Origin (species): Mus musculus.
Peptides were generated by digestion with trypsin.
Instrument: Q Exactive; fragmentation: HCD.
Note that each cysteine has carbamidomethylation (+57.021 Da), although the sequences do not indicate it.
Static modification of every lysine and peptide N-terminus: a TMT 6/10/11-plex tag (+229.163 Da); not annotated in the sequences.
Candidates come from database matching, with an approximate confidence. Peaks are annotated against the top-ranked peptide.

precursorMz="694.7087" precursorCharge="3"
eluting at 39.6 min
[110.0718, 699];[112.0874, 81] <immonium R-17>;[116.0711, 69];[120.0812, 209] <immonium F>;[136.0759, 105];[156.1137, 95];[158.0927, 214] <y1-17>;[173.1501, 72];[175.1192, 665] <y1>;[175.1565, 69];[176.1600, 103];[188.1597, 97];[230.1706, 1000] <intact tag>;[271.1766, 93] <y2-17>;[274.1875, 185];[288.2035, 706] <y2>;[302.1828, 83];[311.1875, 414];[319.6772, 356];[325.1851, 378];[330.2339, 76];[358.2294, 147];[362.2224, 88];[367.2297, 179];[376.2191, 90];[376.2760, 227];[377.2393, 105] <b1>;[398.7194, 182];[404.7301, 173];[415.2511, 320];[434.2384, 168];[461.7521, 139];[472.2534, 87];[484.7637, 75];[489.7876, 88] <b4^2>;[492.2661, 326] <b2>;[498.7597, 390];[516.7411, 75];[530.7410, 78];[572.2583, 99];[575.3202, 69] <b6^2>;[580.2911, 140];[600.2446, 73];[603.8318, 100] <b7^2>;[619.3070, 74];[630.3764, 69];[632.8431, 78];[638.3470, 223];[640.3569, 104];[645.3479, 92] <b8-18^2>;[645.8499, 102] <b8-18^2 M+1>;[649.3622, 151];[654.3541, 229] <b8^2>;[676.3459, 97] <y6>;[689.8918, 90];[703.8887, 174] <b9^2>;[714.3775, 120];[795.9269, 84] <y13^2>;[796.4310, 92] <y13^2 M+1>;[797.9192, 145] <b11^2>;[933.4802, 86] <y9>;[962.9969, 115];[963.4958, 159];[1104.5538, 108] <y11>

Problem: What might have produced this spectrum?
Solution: FDKEGNGTVMGAELR (98%)

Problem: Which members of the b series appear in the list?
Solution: b1, b2, b4, b6, b7, b8, b9 and b11.